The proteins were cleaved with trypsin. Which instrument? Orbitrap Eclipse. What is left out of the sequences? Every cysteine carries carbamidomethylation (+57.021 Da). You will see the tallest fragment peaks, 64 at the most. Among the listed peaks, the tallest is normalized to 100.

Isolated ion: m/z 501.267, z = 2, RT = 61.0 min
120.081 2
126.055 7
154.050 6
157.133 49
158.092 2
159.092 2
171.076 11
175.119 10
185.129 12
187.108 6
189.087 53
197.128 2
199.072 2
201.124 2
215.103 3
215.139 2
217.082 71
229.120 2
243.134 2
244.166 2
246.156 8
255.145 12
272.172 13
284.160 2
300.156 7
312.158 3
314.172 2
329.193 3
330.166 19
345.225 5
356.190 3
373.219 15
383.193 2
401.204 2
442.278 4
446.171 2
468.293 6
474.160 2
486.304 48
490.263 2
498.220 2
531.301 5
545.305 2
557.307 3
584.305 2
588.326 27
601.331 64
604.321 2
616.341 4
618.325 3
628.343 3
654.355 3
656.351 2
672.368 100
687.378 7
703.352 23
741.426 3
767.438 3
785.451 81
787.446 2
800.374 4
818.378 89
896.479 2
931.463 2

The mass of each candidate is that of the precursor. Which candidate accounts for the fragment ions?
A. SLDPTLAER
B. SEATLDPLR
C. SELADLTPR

C
Number of matched b and y ions: 3 for A, 3 for B and 10 for C.

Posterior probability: 0.99
Explained peaks: y1-NH3 at 158.092, y1 at 175.119, a2 at 189.087, int. LT-H2O at 197.128, b2-H2O at 199.072, int. DL-CO at 201.124, int. LT at 215.139, b2 at 217.082, int. DL at 229.120, int. EL at 243.134, y2-NH3 at 255.145, y2 at 272.172, b3-H2O at 312.158, int. ELA at 314.172, b3 at 330.166, y3-NH3 at 356.190, y3 at 373.219, b4-H2O at 383.193, b4 at 401.204, y4-H2O at 468.293, y4 at 486.304, b5-H2O at 498.220, y5-NH3 at 584.305, y5 at 601.331, y6-H2O at 654.355, y6 at 672.368, y7-H2O at 767.438, y7 at 785.451, y8-H2O at 896.479
Probably co-isolated: AIDDGWVAR, 2+, precursor 501.75. Ions: b2 at 185.129, y2 at 246.156, b3 at 300.156, y3 at 345.225, y4 at 531.301, y5 at 588.326, y6 at 703.352, y7 at 818.378, y8 at 931.463